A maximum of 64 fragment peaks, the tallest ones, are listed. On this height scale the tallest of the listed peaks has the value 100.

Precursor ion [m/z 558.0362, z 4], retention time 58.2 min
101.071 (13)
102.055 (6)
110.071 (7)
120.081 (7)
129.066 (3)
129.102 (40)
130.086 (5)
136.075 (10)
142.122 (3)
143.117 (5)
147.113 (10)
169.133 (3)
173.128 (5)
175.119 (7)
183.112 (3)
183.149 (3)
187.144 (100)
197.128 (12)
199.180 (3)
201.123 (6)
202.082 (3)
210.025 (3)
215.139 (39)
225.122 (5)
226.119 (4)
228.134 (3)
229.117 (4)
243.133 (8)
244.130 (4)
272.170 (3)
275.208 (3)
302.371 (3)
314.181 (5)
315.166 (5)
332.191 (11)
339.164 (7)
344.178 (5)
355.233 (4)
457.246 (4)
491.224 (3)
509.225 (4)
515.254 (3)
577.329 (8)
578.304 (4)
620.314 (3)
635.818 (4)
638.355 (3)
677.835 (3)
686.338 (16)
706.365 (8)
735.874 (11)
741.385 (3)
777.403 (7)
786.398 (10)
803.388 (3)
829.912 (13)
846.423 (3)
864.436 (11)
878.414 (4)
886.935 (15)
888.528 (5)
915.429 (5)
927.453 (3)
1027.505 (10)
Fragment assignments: 147.113 y1 +K, 275.208 y2 +K, 577.329 y5 +SSQ, 706.365 y6 +E, 777.403 y7 +A, 864.436 y8 +S, 1027.505 y9 +Y, 578.304 y10^2 +K, 635.818 y11^2 +D, 686.338 y12^2 +T, 735.874 y13^2 +V, 786.398 y14^2 +T, 829.912 y15^2 +S, 886.935 y16^2 +N, 215.139 b2 +TI, 344.178 b3 +E, 129.102 y1-H2O, 130.086 y1-NH3, 846.423 y8-H2O, 677.835 y12-NH3^2, 878.414 y16-NH3^2, 197.128 b2-H2O, 741.385 b7-H2O, 187.144 a2, 173.128 int TV-CO, 183.112 int TV-H2O, 201.123 int TV, 202.082 int NS, 225.122 int IE-H2O, 228.134 int LN, 243.133 int IE, 244.130 int DK, 315.166 int LNS, 101.071 imm Q, 102.055 imm E, 136.075 imm Y
Possible identities:
  TIELNSTVTDKYSAESSQKK (very high, 99%)
Modifications: none; Molecular formula: C94H157N25O37; Calculated monoisotopic mass: 2228.1172 Da; Precursor error: -0.7 ppm; Bond coverage: 16 of 19; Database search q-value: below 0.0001; Protein's organism: Mus musculus; Measured neutral mass: 2228.116 Da; Stretches of unproven order: T1-I2, S16-Q18

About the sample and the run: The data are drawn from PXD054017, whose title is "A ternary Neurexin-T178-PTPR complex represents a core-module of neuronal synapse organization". The study's record names Mus musculus and Rattus norvegicus. Sample details: material: brain membrane fraction; treatment: none (input membranes); method: Q Exactive HF-X, HCD top25. Digest: trypsin. Fragmentation was carried out by HCD.